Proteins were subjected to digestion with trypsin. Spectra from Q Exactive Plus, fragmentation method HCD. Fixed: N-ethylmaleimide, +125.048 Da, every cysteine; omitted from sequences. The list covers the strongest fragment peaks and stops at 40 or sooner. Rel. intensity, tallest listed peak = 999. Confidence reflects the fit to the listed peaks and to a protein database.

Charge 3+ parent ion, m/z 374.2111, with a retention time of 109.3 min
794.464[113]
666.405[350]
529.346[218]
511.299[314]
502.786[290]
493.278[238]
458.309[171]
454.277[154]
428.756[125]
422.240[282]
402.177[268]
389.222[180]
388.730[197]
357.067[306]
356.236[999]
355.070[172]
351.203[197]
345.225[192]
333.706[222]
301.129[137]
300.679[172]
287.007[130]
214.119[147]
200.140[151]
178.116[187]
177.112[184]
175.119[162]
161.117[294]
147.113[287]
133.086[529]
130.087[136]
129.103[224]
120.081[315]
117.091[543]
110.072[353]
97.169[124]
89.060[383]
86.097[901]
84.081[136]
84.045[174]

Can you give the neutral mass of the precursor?
Result 1119.611 Da; calc: (m/z − 1.00728) × 3.

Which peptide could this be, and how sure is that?
1. TYHLLAAGFK (confidence 99%)

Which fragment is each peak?
147.11 y1+
351.20 y3+
422.24 y4+
493.28 y5+
428.76 y8++
402.18 b3+
129.10 y1-H2O+
130.09 y1-NH3+
84.08 K-NH3 immonium
86.10 L/I immonium
110.07 H immonium
120.08 F immonium
Probable second peptide in the scan: VNLQHALGLR [z=3] - y1+ 175.12, b2+ 214.12, y3+ 345.23, y4+ 458.31, y5+ 529.35, y6+ 666.41, y7+ 794.46